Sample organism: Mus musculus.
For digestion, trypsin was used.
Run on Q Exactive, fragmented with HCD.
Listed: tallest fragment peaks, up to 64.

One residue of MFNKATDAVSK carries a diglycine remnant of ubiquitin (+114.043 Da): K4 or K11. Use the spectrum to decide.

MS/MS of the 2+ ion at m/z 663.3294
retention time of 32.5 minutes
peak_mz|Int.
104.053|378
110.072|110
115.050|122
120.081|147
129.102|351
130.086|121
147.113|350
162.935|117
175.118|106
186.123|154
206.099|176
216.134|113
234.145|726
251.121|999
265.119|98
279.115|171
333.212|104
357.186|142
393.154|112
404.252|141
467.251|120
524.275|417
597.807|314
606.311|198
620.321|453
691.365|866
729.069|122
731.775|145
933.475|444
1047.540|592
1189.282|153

Judged by y2 at 234.145, y6 at 620.321 and y7 at 691.365, the fit is to K4 and not to K11. So it is K4: MFNK(+114.04)ATDAVSK.

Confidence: 0.99
Fragment ions: {"104.053": "immonium M", "120.081": "immonium F", "129.102": "y1-H2O", "130.086": "y1-NH3", "147.113": "y1", "216.134": "y2-H2O", "234.145": "y2", "251.121": "a2", "279.115": "b2", "333.212": "y3", "357.186": "internal NK(+114.04)", "393.154": "b3", "404.252": "y4", "467.251": "y8++", "524.275": "y9++", "597.807": "y10++", "620.321": "y6", "691.365": "y7", "1047.540": "y9"}